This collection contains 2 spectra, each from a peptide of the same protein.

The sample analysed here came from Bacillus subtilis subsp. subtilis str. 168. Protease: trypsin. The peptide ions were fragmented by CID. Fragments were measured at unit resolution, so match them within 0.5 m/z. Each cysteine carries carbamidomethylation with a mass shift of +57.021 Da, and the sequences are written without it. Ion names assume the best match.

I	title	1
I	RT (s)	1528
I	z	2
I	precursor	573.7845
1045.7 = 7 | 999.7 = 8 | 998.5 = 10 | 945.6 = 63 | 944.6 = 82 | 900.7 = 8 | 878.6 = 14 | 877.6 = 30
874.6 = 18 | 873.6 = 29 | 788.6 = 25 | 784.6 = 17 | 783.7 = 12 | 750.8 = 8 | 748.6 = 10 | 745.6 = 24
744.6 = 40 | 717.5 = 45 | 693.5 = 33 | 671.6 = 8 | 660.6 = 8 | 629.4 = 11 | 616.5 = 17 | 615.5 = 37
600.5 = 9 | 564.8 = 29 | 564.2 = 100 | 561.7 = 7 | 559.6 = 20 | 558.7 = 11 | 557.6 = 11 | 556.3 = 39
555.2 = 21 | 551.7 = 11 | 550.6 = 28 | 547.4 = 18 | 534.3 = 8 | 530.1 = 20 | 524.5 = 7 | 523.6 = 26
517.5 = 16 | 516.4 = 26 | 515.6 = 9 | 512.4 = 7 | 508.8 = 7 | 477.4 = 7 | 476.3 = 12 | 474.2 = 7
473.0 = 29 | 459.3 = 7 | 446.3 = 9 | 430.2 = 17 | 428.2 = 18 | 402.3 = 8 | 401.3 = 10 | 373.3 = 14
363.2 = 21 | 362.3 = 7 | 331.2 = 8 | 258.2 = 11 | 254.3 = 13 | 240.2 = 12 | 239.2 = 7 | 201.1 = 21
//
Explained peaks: y2-H2O (258.2); y3 (363.2); b5 (430.2); y4 (476.3); y5 (547.4); p-H2O^2 (564.8); b7 (600.5); y6 (660.6); b8 (671.6); y7 (717.5); b9 (784.6); y8 (788.6)
Suggested sequence: GDDAAGLAISEK (prob. 99%)

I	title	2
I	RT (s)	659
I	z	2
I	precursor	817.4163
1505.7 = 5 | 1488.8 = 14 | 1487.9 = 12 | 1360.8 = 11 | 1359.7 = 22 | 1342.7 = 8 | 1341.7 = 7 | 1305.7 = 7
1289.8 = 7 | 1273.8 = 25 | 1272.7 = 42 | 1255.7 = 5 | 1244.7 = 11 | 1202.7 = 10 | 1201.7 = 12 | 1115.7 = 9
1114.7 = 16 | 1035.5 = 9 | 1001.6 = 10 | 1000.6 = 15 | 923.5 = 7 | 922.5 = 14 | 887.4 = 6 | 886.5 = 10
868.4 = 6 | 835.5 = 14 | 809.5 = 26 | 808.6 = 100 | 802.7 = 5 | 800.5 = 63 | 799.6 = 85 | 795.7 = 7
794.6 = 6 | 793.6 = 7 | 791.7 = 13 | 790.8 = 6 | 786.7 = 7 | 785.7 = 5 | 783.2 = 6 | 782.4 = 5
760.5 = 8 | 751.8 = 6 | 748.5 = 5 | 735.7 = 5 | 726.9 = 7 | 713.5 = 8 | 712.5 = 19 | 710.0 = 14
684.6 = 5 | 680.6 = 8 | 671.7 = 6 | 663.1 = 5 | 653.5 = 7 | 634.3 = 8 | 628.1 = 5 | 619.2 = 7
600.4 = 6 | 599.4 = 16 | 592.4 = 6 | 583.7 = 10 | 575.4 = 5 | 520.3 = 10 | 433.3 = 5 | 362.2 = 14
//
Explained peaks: y3 (362.2); y4 (433.3); y5 (520.3); b5 (599.4); b5 iso1 (600.4); y6 (634.3); y12^2 (653.5); b13^2 (680.6); a6 (684.6); y13^2 (710.0); b6 (712.5); b6 iso1 (713.5); y7 (748.5); y14^2 (760.5); b7 (799.6); p-H2O^2 (808.6); y8 (835.5); b8 (886.5); b8 iso1 (887.4); y9 (922.5); y9 iso1 (923.5); b9 (1000.6); b9 iso1 (1001.6); y10 (1035.5); b10 (1114.7); b10 iso1 (1115.7); b11 (1201.7); b11 iso1 (1202.7); a12 (1244.7); b12-NH3 (1255.7); b12 (1272.7); b12 iso1 (1273.8); y12 (1305.7); b13-H2O (1341.7); b13-NH3 (1342.7); b13 (1359.7); b13 iso1 (1360.8); b14 (1487.9)
Suggested sequence: NTLNRLSSNNSASQK (prob. 99%)

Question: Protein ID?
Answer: Flagellin (hag, P02968).

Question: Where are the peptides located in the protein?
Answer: NTLNRLSSNNSASQK (11-25), GDDAAGLAISEK (40-51).

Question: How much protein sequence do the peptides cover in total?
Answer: Residues covered: 27; residues in the protein: 304; coverage: 9%.